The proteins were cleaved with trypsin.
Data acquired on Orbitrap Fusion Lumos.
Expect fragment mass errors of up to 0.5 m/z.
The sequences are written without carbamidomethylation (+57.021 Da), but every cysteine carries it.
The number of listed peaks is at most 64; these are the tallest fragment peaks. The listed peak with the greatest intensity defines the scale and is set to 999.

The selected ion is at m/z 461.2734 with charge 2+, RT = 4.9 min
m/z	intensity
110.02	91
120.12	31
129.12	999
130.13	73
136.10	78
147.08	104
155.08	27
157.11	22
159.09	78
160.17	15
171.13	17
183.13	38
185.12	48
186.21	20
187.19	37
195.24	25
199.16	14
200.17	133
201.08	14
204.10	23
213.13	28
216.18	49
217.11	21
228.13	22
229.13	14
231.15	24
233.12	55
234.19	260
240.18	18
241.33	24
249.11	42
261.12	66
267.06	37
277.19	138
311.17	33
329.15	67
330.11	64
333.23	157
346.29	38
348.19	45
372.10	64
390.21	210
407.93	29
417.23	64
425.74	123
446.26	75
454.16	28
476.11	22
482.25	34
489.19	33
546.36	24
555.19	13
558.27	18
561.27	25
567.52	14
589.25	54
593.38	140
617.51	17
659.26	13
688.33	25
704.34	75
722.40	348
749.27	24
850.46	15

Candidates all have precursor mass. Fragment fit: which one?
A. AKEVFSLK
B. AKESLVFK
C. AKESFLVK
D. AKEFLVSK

Answer D: AKEFLVSK. Matched b and y ions by option: 7 for A, 7 for B, 7 for C and 13 for D.

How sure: firm
Peaks accounted for: 147.08 y1 | 234.19 y2 | 333.23 y3 | 446.26 y4 | 593.38 y5 | 722.40 y6 | 425.74 y7++ | 200.17 b2 | 329.15 b3 | 589.25 b5 | 688.33 b6 | 129.12 y1-H2O | 216.18 y2-H2O | 704.34 y6-H2O | 183.13 b2-NH3 | 311.17 b3-H2O | 120.12 Imm-F